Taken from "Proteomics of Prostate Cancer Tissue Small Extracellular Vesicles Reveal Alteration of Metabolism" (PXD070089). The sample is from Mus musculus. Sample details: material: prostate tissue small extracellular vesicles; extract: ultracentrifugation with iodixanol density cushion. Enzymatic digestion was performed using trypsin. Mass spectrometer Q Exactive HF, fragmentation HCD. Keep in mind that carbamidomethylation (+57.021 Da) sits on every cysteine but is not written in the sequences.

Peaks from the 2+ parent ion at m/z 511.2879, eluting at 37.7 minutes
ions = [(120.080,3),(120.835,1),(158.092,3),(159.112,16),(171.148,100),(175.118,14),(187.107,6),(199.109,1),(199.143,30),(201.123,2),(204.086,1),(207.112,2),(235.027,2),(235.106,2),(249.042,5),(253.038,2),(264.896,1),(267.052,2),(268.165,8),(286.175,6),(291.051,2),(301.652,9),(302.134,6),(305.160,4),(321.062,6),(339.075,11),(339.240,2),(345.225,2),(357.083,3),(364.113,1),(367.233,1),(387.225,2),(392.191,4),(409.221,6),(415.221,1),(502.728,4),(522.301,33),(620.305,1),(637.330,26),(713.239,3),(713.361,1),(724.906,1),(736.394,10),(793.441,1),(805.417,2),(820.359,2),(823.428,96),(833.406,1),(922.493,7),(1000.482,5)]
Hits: {"VVSVDISFR": 0.99}
Mods: none; Chemical formula: C46H76N12O14; Theoretical neutral mass: 1020.5604 Da; Explained intensity: 84%; Bonds covered: 7 of 8; Order not fixed by the main ion series: S7-F8
What each peak is: immonium F = 120.080, y1-NH3+ = 158.092, VS-CO internal = 159.112, a2+ = 171.148, y1+ = 175.118, VS internal = 187.107, b2+ = 199.143, IS internal = 201.123, SF-CO internal = 207.112, SF internal = 235.106, b3-H2O+ = 268.165, b3+ = 286.175, SVD internal = 302.134, y2-NH3+ = 305.160, b4-H2O+ = 367.233, y3-NH3+ = 392.191, y3+ = 409.221, y4+ = 522.301, y5-NH3+ = 620.305, y5+ = 637.330, y6+ = 736.394, y7-H2O+ = 805.417, y7+ = 823.428, y8+ = 922.493